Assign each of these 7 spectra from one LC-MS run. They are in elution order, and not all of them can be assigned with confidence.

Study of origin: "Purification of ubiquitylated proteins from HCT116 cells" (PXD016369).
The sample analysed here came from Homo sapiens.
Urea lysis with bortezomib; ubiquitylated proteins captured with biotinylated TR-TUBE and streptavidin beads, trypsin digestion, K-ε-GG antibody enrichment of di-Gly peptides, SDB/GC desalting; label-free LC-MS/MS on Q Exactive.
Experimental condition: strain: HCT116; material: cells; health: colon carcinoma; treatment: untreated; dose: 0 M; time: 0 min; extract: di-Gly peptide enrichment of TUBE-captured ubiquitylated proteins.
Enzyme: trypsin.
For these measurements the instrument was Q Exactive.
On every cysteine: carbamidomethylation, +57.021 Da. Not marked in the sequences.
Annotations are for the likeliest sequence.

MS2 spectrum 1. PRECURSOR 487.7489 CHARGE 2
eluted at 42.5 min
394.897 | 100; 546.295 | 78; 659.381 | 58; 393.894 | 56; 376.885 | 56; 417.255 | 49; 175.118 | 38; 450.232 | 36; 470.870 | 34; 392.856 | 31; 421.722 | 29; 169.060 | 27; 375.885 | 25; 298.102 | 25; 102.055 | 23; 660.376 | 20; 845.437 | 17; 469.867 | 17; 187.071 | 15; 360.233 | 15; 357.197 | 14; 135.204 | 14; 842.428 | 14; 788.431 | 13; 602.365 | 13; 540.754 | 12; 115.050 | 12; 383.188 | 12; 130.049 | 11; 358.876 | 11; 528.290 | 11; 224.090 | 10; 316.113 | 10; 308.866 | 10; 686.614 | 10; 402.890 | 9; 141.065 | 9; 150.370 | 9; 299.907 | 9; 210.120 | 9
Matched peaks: y3 (546.295), y4 (659.381), y2 (417.255), y1 (175.118), b2-H2O (169.060), b3-H2O (298.102), a1 (102.055), y6 (845.437), b2 (187.071), y3-H2O (528.290), b3 (316.113)
Proposed peptide: EGELEK[GG]R (0.99)
Modifications: a diglycine remnant of ubiquitin on K6

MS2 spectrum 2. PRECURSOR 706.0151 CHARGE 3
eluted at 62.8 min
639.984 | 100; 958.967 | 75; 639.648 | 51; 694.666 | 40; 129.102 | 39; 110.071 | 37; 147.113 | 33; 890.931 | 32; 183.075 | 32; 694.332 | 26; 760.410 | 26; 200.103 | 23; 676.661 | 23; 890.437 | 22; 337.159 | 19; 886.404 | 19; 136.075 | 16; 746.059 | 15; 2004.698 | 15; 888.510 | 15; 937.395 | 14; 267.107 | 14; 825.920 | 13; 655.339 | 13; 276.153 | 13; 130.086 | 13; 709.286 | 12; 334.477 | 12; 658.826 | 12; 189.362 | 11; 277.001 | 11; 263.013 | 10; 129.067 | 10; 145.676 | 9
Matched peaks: y14+++ isotope (639.984), y14++ (958.967), y14+++ (639.648), y1-H2O (129.102), H immonium (110.071), y1 (147.113), y13++ isotope (890.931), b2-NH3 (183.075), y5 (760.410), b2 (200.103), y13++ (890.437), b3 (337.159), Y immonium (136.075), y6 (888.510), b8 (937.395), int(HE) (267.107), y12++ (825.920), y2 (276.153), y1-NH3 (130.086), b6 (709.286)
Proposed peptide: AQHEDQVEQYKK[GG]ELEK (0.95)
Modifications: a diglycine remnant of ubiquitin on K12

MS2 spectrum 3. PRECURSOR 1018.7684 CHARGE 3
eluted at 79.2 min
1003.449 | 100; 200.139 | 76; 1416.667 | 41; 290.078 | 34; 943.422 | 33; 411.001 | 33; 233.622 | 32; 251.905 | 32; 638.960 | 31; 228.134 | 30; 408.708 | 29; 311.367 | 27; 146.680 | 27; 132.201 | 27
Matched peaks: y9 (1003.449), a2 (200.139), y13 (1416.667), b2 (228.134)
Proposed peptide: NICEGGEEMDNK[GG]FGVEQPEGDEDLTK (0.60)

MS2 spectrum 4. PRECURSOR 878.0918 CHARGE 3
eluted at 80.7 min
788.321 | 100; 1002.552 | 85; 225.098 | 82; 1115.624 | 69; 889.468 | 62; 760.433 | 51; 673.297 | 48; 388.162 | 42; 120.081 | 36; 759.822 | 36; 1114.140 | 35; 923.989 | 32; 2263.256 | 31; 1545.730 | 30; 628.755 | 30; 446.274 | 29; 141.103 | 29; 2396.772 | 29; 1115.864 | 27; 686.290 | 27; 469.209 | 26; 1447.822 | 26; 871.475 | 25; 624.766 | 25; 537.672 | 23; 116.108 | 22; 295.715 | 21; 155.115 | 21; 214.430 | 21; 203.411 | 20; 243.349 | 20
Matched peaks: b7 (788.321), y8 (1002.552), b2 (225.098), y9 (1115.624), y7 (889.468), y6 (760.433), b6 (673.297), b3 (388.162), F immonium (120.081), b11++ (628.755), y3 (446.274), y7-H2O (871.475)
Proposed peptide: SHYADVDPENQNFLLESNLGK[GG]K (0.85)
Modifications: a diglycine remnant of ubiquitin on K21

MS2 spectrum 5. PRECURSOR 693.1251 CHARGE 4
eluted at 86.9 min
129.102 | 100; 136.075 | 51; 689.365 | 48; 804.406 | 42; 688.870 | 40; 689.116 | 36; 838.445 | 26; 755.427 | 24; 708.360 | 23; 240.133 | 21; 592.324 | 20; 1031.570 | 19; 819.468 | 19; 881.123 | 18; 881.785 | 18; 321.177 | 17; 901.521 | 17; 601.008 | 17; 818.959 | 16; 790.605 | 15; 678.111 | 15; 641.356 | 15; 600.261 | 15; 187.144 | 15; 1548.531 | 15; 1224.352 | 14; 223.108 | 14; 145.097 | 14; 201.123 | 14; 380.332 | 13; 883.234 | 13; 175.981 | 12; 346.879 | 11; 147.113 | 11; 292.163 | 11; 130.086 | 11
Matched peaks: y1-H2O (129.102), Y immonium (136.075), parent-NH3++++ 2nd isotope (689.365), y8 (804.406), parent-NH3++++ (688.870), parent-NH3++++ isotope (689.116), b6 (708.360), b2-H2O (240.133), y6 (592.324), y18++ (1031.570), y15++ isotope (819.468), y23+++ (881.123), y3 (321.177), y15++ (818.959), y1 (147.113), y1-NH3 (130.086)
Proposed peptide: KESYSIYVYKVLKQVHPDTGISSK (0.90)
Modifications: none

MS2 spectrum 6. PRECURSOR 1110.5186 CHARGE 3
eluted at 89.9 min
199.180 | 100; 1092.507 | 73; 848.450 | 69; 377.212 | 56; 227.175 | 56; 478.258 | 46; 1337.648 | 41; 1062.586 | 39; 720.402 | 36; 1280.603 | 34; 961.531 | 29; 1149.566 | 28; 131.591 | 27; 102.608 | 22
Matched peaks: a2 (199.180), y19++ (1092.507), y6 (848.450), y3 (377.212), b2 (227.175), y4 (478.258), y8 (1062.586), y5 (720.402), y7 (961.531)
Proposed peptide: LLEDGEDFNLGDALDSSNSM[Oxidation]QTIQK[GG]TTTR (0.90)
Modifications: oxidation on M20 and a diglycine remnant of ubiquitin on K25

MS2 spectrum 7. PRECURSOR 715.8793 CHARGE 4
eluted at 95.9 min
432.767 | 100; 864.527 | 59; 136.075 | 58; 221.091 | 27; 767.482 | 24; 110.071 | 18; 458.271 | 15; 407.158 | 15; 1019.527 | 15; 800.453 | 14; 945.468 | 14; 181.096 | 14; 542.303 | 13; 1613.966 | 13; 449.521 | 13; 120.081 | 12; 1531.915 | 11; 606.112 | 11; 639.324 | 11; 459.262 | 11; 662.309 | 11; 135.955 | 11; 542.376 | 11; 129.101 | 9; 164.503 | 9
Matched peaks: y8++ (432.767), y8 (864.527), Y immonium (136.075), b2 (221.091), y7 (767.482), H immonium (110.071), y4 (458.271), b4 (407.158)
Proposed peptide: YGADVDAGSIVHAAQK[GG]LGEPPVLPVSR (0.60)